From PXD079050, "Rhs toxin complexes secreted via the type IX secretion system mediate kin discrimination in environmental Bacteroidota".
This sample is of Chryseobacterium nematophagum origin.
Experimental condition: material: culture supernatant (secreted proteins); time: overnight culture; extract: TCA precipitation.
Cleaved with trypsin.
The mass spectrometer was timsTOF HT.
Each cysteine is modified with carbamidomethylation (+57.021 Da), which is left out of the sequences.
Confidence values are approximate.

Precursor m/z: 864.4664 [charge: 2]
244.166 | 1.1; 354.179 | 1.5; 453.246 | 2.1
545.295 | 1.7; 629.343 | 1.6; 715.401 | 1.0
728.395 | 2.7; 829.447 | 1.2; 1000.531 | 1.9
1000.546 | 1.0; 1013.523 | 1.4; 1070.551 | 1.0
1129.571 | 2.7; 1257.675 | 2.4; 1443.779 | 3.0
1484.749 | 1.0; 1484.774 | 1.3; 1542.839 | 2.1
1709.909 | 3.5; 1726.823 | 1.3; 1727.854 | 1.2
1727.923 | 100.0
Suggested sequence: ANVSVKEGEVGIATEPK
Assignment confidence: 99%
Monoisotopic mass: 1726.9101 Da
Mass error: +4.7 ppm
Cleavages seen: 9 of 16
From protein: YceI family protein (D1632_15250, A0A3M7L848)
Protein's organism: Chryseobacterium nematophagum
Measured neutral mass: 1726.918 Da
Stretches of unproven order: A1-N2, S4-V5, G8-V10, A13-E15, P16-K17
Annotated peaks:
244.166 y2
354.179 b4-H2O
453.246 b5-H2O
545.295 y5
629.343 y12++
715.401 y7
728.395 b7
1000.531 y10
1013.523 b10
1070.551 b11
1129.571 y11
1257.675 y12
1443.779 y14
1484.749 b15
1542.839 y15
1727.923 parent